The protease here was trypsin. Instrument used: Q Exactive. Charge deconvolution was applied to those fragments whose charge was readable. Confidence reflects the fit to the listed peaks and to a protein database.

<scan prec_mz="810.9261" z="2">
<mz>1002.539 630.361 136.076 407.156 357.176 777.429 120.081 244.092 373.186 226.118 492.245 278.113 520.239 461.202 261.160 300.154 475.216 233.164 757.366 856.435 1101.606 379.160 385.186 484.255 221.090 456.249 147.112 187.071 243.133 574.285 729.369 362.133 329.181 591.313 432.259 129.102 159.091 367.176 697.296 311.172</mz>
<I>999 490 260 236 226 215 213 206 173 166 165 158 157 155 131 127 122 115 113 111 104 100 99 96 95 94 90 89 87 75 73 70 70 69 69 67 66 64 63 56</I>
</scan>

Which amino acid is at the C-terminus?
It is lysine (K).

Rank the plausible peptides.
YGGELVPQFPTWVK (0.99)

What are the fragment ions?
1002.539  y8
630.361  y5
136.076  imm(Y)
407.156  b4
357.176  GGEL internal
777.429  y6
120.081  imm(F)
244.092  GGE internal
373.186  PQF internal
226.118  PQ internal
492.245  a5
278.113  b3
520.239  b5
300.154  GEL internal
757.366  PQFPTW internal
1101.606  y9
379.160  a4
385.186  PTW internal
484.255  PTWV internal
221.090  b2
147.112  y1
187.071  GE internal
243.133  EL internal
432.259  y3
129.102  y1-H2O
159.091  imm(W)
367.176  PTW-H2O internal

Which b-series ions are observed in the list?
b2, b3, b4 and b5.